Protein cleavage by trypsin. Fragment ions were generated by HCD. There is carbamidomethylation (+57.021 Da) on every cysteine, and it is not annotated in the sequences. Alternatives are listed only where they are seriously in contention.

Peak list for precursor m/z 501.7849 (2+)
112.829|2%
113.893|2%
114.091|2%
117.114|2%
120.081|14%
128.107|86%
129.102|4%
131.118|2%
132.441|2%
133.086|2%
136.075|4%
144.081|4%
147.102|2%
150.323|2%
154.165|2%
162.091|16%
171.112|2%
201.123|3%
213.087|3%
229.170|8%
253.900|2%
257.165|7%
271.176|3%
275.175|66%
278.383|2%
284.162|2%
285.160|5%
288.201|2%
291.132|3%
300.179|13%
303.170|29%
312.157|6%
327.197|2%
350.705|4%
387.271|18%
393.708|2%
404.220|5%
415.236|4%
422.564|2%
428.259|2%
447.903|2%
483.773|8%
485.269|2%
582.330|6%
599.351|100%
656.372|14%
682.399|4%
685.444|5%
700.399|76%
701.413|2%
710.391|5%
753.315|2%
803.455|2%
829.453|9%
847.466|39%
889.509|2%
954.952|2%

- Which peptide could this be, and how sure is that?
  (+42.01)-LFTPDVIR
Estimated confidence: very strong, 99%

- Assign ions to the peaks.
  599.351 -> y5; 128.107 -> a1; 700.399 -> y6; 275.175 -> a2; 847.466 -> y7; 303.170 -> b2; 387.271 -> y3; 120.081 -> imm. F; 300.179 -> y5^2+; 829.453 -> y7-H2O; 312.157 -> int(PDV); 582.330 -> y5-NH3; 285.160 -> b2-H2O; 404.220 -> b3; 415.236 -> y7-H2O^2+; 350.705 -> y6^2+; 213.087 -> int(PD); 271.176 -> y2-NH3; 485.269 -> y4-NH3; 288.201 -> y2

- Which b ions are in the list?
  b2 and b3.

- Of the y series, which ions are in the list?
  y2, y3, y5, y6 and y7.

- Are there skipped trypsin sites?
  No.

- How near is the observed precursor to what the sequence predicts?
  From the calculated m/z, 501.7846, an error of +0.7 ppm follows.